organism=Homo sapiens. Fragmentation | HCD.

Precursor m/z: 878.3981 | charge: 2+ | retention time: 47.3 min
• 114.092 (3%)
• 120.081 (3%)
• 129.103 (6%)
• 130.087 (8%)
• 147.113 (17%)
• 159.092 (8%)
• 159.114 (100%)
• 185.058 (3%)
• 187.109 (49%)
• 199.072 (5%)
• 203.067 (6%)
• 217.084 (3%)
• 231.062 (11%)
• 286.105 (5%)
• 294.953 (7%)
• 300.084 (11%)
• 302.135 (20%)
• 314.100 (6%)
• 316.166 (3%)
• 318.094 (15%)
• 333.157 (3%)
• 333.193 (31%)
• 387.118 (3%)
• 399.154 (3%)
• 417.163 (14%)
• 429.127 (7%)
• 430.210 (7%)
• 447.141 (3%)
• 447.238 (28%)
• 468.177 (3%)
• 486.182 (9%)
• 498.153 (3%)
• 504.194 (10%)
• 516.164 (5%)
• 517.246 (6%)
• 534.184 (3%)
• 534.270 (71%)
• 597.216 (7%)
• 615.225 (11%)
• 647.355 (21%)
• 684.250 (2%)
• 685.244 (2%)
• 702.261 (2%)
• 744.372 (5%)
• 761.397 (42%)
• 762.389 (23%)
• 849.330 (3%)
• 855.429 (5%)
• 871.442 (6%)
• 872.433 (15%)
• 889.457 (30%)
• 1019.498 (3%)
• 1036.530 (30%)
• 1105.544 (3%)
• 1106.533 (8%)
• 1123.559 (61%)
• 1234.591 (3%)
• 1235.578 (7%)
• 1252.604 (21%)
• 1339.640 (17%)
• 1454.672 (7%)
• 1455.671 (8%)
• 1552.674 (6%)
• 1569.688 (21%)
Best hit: SVDDSQ[+0.9840]SFQNLSNWK, 99%
Modifications: deamidation on Q6
Elemental formula: C75H110N20O29
Monoisotopic mass: 1754.7748 Da
Mass error: +3.9 ppm
Explained intensity: 90%
Bond coverage: 13 of 14
Protein's organism: Homo sapiens
Observed mass: 1754.782 Da
Marked peaks: a2 = 159.114; y4 = 534.270; y9 = 1123.559; b2 = 187.109; y6 = 761.397; y2 = 333.193; y8 = 1036.530; y7 = 889.457; y3 = 447.238; y5 = 647.355; y13 = 1569.688; y10 = 1252.604; b3 = 302.135; y11 = 1339.640; y1 = 147.113; int(DDS) = 318.094; y7-NH3 = 872.433; b4 = 417.163; int(DD) = 231.062; b6-H2O = 615.225; int(DDS-H2O) = 300.084; b5 = 504.194; b5-H2O = 486.182; y9-NH3 = 1106.533; Imm-W = 159.092; y1-NH3 = 130.087; y12 iso1 = 1455.671; y3-NH3 = 430.210; y12 = 1454.672; y10-NH3 = 1235.578; y7-H2O = 871.442; y13-NH3 = 1552.674; y1-H2O = 129.103; y4-NH3 = 517.246; int(DS) = 203.067; int(SQ[+0.9840]-H2O) = 199.072; y6-NH3 = 744.372; Imm-F = 120.081; int(SQ[+0.9840]) = 217.084; y2-NH3 = 316.166; int(DDSQ[+0.9840]) = 447.141; b4-H2O = 399.154; b8-H2O = 849.330; y8-NH3 = 1019.498; y10-H2O = 1234.591; int(DS-H2O) = 185.058; y9-H2O = 1105.544; b7-H2O = 702.261